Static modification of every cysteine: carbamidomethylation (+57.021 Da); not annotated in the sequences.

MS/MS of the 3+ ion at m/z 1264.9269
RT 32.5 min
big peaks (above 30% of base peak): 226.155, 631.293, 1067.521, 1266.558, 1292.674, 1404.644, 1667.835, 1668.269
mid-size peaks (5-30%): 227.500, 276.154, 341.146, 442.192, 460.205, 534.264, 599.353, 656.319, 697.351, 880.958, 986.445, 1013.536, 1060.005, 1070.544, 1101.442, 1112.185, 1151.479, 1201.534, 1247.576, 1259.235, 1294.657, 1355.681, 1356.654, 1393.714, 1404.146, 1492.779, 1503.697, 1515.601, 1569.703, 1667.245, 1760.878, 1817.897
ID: ETQTPVMAQPKEDEEEEDDVVTPKPPIEPEEEK, probability 0.90
Theoretical neutral mass: 3791.7459 Da
Share of listed intensity explained: 58%
Backbone bonds with an ion: 11 of 32
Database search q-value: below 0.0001
Protein match: Cytoplasmic dynein 1 intermediate chain 2 (DYNC1I2, Q0III3)
Residues: 133-165
Neutral mass: 3791.759 Da
What each peak is: PK internal at 226.16, y2 at 276.15, b3-H2O at 341.15, b4-H2O at 442.19, b4 at 460.21, y9 2+ at 534.26, y5 at 631.29, b6 at 656.32, y12 2+ at 697.35, b9 at 986.45, y9 at 1067.52, b19 2+ at 1101.44, prec-NH3 3+ at 1259.24, y11 at 1292.67, y12 at 1393.71, y24 2+ at 1404.15, y24 2+ iso1 at 1404.64, y13 at 1492.78, y26 2+ at 1503.70, y29 2+ at 1667.25

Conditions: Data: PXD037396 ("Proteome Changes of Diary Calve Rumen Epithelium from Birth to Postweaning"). The sample derives from Bos taurus. Recorded for this sample: strain: Holstein; material: rumen epithelium. Proteins were proteolysed with trypsin. Acquisition details: instrument Q Exactive HF, fragmentation HCD.